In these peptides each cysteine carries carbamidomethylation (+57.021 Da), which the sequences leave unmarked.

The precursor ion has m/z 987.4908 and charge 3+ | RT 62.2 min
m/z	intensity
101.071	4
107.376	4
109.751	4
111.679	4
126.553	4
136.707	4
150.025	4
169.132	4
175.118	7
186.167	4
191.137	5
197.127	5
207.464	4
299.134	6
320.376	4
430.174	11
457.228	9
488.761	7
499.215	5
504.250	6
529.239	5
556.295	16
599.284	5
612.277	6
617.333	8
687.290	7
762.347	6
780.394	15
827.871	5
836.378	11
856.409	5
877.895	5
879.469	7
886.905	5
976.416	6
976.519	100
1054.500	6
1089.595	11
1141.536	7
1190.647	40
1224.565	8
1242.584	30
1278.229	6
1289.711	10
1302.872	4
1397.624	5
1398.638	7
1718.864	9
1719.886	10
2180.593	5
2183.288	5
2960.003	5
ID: WNRVPSDQASTPSNMVTLPVYLNQSR
Probability: 99%
Share of listed intensity explained: 74%
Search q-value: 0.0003
Residues whose order the peaks leave open: W1-R3, P5-A9, P12-M15, N23-S25
Ion assignments:
101.071 Imm-Q
169.132 VP-CO internal
175.118 y1
197.127 VP internal
299.134 PSN internal
430.174 PSNM internal
457.228 b3
488.761 y8++
499.215 PSDQA internal
504.250 y4
529.239 PSNMV internal
556.295 b4
617.333 y5
762.347 b14-NH3++
780.394 y6
827.871 b15-NH3++
836.378 b15++
879.469 y7
976.519 y8
1054.500 b9
1089.595 y9
1141.536 b10
1190.647 y10
1224.565 b11-H2O
1242.584 b11
1289.711 y11
1718.864 y15

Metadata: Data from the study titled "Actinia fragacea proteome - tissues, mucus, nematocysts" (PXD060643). This sample is of Actinia fragacea origin. Conditions of this sample: material: nematocysts; extract: SDT buffer protein extract, trypsin digest. Peptides were produced with trypsin as the protease. The mass spectrometer used for acquisition was Q Exactive HF.